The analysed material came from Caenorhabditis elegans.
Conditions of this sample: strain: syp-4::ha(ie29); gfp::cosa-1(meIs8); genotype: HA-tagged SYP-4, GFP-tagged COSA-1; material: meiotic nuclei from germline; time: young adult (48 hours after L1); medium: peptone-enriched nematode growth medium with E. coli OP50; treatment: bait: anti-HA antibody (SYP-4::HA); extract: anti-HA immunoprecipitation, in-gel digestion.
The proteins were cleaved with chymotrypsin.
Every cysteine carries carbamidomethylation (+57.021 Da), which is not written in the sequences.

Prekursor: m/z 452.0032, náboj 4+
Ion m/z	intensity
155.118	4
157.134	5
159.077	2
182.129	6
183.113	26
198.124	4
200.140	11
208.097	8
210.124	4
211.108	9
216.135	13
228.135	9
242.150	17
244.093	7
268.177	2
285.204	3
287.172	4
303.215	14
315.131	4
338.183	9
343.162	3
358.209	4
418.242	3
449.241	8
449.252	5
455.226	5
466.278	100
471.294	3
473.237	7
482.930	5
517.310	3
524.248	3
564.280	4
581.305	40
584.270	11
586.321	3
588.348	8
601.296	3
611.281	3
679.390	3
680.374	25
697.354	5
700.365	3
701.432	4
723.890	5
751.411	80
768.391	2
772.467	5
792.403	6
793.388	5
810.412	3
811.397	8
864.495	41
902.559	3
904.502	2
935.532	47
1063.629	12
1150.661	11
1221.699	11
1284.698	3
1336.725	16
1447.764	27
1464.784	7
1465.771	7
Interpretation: LQVQDASKAIAVDKRY
Probability: 0.99
Theoretical neutral mass: 1803.9843 Da
Intensity explained: 72%
Residues whose order the peaks leave open: L1-Q2, R15-Y16
Peak annotations:
159.077: int(AS)
198.124: int(SK-H2O)
200.140: int(KA)
216.135: int(SK)
228.135: int(QV)
242.150: b2
244.093: int(QD)
285.204: int(KR)
287.172: int(ASK)
315.131: int(QDA)
338.183: y2
343.162: int(VQD)
358.209: int(ASKA)
449.252: y3-NH3
466.278: y3
564.280: y4-NH3
581.305: y4
680.374: y5
723.890: y13-H2O²⁺
751.411: y6
864.495: y7
935.532: y8
1063.629: y9
1150.661: y10
1221.699: y11
1336.725: y12
1447.764: y13-NH3
1464.784: y13